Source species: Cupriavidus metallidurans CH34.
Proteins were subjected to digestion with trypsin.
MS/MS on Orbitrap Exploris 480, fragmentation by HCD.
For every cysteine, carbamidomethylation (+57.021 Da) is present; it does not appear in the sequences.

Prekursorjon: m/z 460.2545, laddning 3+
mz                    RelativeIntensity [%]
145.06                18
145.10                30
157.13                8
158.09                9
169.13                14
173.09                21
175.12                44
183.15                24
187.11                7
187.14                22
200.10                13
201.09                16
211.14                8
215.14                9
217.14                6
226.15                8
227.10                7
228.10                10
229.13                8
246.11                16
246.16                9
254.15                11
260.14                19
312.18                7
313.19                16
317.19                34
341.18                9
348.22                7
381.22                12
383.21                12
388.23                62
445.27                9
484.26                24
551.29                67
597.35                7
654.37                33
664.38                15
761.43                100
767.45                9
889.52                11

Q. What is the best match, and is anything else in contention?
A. SGTLMKPIYAAAR - very high

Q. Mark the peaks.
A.
145.06  b2
158.09  y1-NH3
175.12  y1
183.15  internal PI-CO
187.14  internal TL-CO
211.14  internal PI
215.14  internal TL
226.15  internal KP
228.10  b3-H2O
229.13  y2-NH3
246.11  b3
246.16  y2
260.14  internal MK
317.19  y3
341.18  b4-H2O
381.22  y7++
388.23  y4
445.27  y8++
551.29  y5
664.38  y6
761.43  y7
889.52  y8

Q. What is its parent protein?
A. Fused malic enzyme oxidoreductase phosphotransacetylase (maeB1, Q1LIV8), residues 529 to 541.

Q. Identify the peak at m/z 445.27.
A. Peak m/z 445.27 -> y8++: the last 8 residues (KPIYAAAR), charge 2+.

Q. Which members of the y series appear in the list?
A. y1, y2, y3, y4, y5, y6, y7 and y8.

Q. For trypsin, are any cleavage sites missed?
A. Count: 0.